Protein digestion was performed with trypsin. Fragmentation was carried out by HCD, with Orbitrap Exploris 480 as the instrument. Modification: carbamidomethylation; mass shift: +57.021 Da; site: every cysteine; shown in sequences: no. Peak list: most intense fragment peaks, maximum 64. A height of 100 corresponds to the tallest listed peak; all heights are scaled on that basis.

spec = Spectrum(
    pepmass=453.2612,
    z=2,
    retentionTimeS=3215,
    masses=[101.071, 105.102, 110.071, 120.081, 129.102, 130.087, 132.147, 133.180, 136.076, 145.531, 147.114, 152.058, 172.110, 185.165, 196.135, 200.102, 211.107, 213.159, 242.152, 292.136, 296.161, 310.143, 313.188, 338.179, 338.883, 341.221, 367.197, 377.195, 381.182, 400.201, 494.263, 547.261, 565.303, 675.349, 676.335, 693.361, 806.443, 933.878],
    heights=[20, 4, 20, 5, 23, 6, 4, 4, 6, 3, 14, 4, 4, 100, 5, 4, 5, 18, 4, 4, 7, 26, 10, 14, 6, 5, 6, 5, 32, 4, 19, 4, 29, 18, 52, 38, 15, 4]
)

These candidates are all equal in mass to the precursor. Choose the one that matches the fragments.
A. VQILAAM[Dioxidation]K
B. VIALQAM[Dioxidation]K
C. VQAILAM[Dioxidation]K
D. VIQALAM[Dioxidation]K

Answer: D
b and y ions matched: 6 for A, 6 for B, 5 for C and 9 for D.

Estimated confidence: 90%
Fragment matches:
ion	m/z
imm. Q	101.071
y1-H2O	129.102
y1-NH3	130.087
y1	147.114
internal QA-CO	172.110
a2	185.165
internal QA	200.102
b2	213.159
internal IQ	242.152
y2	310.143
internal IQA	313.188
b3	341.221
y3	381.182
y4	494.263
y5	565.303
y6-NH3	676.335
y6	693.361
y7	806.443